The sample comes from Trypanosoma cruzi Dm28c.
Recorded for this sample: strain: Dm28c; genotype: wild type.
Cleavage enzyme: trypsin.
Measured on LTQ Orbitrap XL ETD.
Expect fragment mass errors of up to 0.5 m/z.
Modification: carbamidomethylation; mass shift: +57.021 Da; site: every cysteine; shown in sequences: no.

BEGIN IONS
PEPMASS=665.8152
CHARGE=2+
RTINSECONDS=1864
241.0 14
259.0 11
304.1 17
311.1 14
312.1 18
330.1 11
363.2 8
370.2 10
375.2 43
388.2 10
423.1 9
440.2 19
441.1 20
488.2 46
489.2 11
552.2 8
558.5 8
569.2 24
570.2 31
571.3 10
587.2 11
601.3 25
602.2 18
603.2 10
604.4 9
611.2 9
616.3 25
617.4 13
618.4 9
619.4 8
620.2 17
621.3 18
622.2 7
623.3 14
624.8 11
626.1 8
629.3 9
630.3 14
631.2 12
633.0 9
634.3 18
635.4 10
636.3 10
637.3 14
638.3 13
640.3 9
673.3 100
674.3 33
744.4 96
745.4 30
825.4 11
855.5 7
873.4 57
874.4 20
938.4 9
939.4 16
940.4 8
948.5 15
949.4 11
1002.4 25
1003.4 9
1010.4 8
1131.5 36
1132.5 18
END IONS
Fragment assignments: y2 +ER (304.1); y3 +A (375.2); y4 +L (488.2); y5 +Q (616.3); y6 +G (673.3); y7 +A (744.4); y8 +E (873.4); y9 +E (1002.4); y10 +E (1131.5); b5 (587.2); y8-H2O (855.5); b3-H2O (311.1); b3-NH3 (312.1); b4-H2O (440.2); b4-NH3 (441.1); b5-H2O (569.2); b5-NH3 (570.2); b6-H2O (640.3); b9-H2O (938.4); b9-NH3 (939.4); b10-NH3 (1010.4); y4 isotope (489.2); b5-NH3 isotope (571.3); y5 isotope (617.4); y6 isotope (674.3); y7 isotope (745.4); y8 isotope (874.4); b9-NH3 isotope (940.4); y9 isotope (1003.4); y10 isotope (1132.5)
Proposed peptide: QAEEEAGQLAER (confidence 99%)
Mods: none; Monoisotopic mass: 1329.6161 Da; Precursor error: -0.2 ppm; Matched intensity: 66%; Bonds covered: 9 of 11; Protein match: Putative NUP-1 protein (C4B63_9g272, A0A2V2VSZ9); Neutral mass: 1329.616 Da; Order not fixed by the main ion series: Q1-A2, E11-R12